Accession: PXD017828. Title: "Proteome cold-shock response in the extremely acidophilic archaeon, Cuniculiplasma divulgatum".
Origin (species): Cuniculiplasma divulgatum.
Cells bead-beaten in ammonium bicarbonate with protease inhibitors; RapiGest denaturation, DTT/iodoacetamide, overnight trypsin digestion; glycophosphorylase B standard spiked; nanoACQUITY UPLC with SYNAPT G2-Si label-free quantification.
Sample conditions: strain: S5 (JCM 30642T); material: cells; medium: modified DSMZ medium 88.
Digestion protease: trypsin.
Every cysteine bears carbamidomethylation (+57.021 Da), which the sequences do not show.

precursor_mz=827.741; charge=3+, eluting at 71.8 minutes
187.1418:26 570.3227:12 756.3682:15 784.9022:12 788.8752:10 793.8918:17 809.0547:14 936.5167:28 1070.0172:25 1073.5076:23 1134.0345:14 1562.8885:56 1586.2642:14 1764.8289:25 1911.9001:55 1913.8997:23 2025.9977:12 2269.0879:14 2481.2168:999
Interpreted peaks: 1073.51 [y10] | 788.88 [y14(2+)] | 1764.83 [y16 +ST] | 1911.90 [y17 +F] | 1070.02 [y19(2+) +NL] | 1134.03 [y20(2+) +Q] | 756.37 [y20(3+)] | 570.32 [b5] | 187.14 [a2] | 2481.22 [precursor]
Interpretation: TLQNLFSTLDFQSSAVQAHDMK [probable, 90%]
Chemical formula: C108H169N29O36S
Matched intensity: 86%
Neutral mass: 2480.201 Da
Residues whose order the peaks leave open: T1-L2, N4-L5, S7-T8, L9-Q12, S13-K22